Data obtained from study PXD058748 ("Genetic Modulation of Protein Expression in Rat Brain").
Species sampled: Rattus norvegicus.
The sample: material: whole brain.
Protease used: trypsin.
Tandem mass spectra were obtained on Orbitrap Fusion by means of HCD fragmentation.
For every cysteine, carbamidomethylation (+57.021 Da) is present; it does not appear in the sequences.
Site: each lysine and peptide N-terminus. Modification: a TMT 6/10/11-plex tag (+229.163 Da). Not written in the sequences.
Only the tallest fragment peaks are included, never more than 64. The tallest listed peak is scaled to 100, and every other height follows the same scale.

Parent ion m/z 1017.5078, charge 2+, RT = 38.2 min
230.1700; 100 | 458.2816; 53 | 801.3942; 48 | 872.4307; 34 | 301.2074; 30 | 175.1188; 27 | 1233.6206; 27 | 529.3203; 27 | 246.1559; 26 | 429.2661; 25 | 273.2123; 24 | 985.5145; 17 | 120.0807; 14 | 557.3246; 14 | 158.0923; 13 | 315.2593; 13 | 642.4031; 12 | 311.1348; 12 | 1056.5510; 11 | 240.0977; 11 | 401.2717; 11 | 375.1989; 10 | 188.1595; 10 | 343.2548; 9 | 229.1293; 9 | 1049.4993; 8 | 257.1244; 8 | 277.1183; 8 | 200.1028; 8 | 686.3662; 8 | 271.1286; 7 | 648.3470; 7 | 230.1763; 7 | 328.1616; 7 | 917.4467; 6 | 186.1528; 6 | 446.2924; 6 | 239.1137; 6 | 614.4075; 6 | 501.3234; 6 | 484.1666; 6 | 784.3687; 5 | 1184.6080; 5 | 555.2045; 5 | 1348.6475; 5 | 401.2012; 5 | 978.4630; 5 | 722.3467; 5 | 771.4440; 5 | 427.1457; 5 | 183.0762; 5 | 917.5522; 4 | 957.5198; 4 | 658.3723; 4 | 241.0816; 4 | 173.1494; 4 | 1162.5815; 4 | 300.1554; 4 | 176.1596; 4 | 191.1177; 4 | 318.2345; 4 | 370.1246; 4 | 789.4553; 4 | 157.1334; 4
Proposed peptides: {"AQQEDALAQQAFEEAR": 0.99}
Chemical formula: C83[13C]4H137N24[15N]O31 | Theoretical neutral mass: 2033.0017 Da | Matched intensity: 66% | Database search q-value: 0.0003 | Protein: Core-binding factor subunit beta (Cbfb, A6IYM1) | Protein positions: 132-147 | Order not fixed by the main ion series: A11-E13
Interpreted peaks: 120.0807 -> F immonium, 158.0923 -> y1-NH3, 175.1188 -> y1, 200.1028 -> internal AQ, 229.1293 -> y2-NH3, 230.1700 -> tag ion, 246.1559 -> y2, 257.1244 -> internal QQ, 273.2123 -> a1, 277.1183 -> internal FE, 300.1554 -> internal DAL, 301.2074 -> b1, 328.1616 -> internal AQQ, 375.1989 -> y3, 401.2717 -> a2, 429.2661 -> b2, 557.3246 -> b3, 658.3723 -> a4, 686.3662 -> b4, 722.3467 -> y6, 784.3687 -> b5-NH3, 801.3942 -> b5, 872.4307 -> b6, 957.5198 -> a7, 978.4630 -> y8, 985.5145 -> b7, 1049.4993 -> y9, 1056.5510 -> b8, 1162.5815 -> y10, 1184.6080 -> b9, 1233.6206 -> y11, 1348.6475 -> y12